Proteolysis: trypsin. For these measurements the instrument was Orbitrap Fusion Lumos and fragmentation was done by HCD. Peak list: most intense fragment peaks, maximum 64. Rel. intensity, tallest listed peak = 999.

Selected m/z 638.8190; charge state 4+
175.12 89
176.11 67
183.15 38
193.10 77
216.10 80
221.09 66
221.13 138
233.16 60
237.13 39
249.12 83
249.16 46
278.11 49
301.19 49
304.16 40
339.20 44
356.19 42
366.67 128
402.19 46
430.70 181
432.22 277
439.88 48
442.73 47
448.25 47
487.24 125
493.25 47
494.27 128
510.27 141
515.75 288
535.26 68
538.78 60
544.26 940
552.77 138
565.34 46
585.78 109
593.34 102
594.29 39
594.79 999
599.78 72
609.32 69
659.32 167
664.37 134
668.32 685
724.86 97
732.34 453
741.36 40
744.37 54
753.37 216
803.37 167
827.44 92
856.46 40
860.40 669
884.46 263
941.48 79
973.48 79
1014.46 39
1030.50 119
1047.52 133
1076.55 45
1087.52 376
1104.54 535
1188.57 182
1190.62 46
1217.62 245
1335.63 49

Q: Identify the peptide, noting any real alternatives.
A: DKIHVAYGYGLFTGGLGAHYGAER
Est. probability: 0.99

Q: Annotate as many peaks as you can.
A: 175.12: y1 | 193.10: int(YG-CO) | 216.10: int(TGG) | 221.09: int(YG) | 221.13: int(FT-CO) | 237.13: int(HV) | 249.12: int(FT) | 278.11: int(GYG) | 304.16: y2 | 339.20: b3-H2O | 366.67: y6^2+ | 402.19: y7^2+ | 430.70: y8^2+ | 432.22: y4 | 442.73: b8^2+ | 487.24: y9^2+ | 494.27: b4 | 515.75: y10^2+ | 535.26: y11-H2O^2+ | 544.26: y11^2+ | 552.77: b10^2+ | 565.34: a5 | 585.78: y12-H2O^2+ | 593.34: b5 | 594.79: y12^2+ | 609.32: b11^2+ | 659.32: y13-H2O^2+ | 664.37: b6 | 668.32: y13^2+ | 724.86: y14^2+ | 732.34: y6 | 744.37: y15-H2O^2+ | 753.37: y15^2+ | 803.37: y7 | 827.44: b7 | 856.46: a8 | 860.40: y8 | 884.46: b8 | 973.48: y9 | 1030.50: y10 | 1047.52: b9 | 1076.55: a10 | 1087.52: y11 | 1104.54: b10 | 1188.57: y12 | 1217.62: b11 | 1335.63: y13

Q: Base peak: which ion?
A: m/z 594.79 = y12^2+; the last 12 residues (TGGLGAHYGAER), charge 2+.

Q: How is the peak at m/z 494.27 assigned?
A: m/z 494.27 is identified as b4, representing the first 4 residues (DKIH), charge 1+.

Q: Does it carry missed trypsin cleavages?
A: 1, namely after K2.